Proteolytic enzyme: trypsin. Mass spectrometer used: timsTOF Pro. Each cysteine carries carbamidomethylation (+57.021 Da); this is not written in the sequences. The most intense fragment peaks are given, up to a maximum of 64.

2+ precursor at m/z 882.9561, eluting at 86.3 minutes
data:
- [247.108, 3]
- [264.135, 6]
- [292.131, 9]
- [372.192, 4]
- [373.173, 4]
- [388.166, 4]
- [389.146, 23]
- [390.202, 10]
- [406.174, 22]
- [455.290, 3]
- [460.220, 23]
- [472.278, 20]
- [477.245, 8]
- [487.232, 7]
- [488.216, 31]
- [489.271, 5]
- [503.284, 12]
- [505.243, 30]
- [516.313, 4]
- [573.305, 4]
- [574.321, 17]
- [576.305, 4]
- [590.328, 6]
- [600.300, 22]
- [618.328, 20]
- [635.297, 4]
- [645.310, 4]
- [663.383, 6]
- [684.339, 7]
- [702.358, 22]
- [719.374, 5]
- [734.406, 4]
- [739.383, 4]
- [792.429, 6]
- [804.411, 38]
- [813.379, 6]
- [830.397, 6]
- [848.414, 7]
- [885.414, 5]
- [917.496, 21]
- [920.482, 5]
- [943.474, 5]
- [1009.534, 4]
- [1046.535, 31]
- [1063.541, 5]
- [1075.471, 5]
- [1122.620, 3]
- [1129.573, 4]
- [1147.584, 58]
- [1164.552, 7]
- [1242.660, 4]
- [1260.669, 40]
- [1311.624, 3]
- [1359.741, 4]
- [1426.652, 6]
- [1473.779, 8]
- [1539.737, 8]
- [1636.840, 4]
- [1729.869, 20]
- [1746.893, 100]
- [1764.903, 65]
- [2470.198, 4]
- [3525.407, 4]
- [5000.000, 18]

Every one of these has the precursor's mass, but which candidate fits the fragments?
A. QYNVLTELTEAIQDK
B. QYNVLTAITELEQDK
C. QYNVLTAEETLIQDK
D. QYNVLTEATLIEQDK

Option A. The b and y ions that match come to 17 for A, 12 for B, 13 for C and 14 for D.

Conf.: almost certain, 99%
Identified fragments: 1764.90 -> p; 1147.58 -> y10; 1260.67 -> y11; 804.41 -> y7; 488.22 -> b4-NH3; 1046.54 -> y9; 505.24 -> b4; 389.15 -> b3-NH3; 702.36 -> b6-NH3; 406.17 -> b3; 917.50 -> y8; 618.33 -> b5; 574.32 -> y5; 503.28 -> y4; 390.20 -> y3; 292.13 -> b2; 1473.78 -> y13; 477.25 -> a4; 487.23 -> b4-H2O; 848.41 -> b7; 830.40 -> b7-H2O; 264.14 -> a2; 590.33 -> a5; 719.37 -> b6; 1242.66 -> y11-H2O; 1359.74 -> y12; 1129.57 -> y10-H2O; 372.19 -> y3-H2O; 388.17 -> b3-H2O; 1636.84 -> y14; 373.17 -> y3-NH3